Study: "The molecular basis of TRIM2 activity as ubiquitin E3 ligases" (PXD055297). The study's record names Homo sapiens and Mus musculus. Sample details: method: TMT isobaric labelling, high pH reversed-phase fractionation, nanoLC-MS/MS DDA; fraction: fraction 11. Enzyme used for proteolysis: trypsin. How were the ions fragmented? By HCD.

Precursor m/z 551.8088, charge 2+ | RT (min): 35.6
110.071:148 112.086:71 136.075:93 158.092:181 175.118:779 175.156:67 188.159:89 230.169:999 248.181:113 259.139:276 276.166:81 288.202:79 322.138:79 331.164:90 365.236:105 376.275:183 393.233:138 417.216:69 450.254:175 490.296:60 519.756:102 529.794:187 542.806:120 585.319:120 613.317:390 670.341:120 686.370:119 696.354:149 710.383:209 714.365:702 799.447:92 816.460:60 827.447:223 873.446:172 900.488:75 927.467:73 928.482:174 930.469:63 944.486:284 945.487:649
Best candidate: (tmt)-YGYTITR
Reliability: 0.99
PTMs: a TMT 6/10/11-plex tag on the N-terminus | Calculated monoisotopic mass: 1101.6021 Da | Bonds covered: 6 of 6 | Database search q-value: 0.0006
What each peak is: 112.09 immonium R-NH3, 136.08 immonium Y, 158.09 y1-NH3, 175.12 y1, 230.17 cleaved tag, 259.14 y2-NH3, 276.17 y2, 322.14 internal GYT, 365.24 a1, 393.23 b1, 450.25 b2, 490.30 y4, 542.81 p-H2O++, 585.32 a3, 613.32 b3, 686.37 a4, 696.35 b4-H2O, 710.38 y6, 714.37 b4, 827.45 b5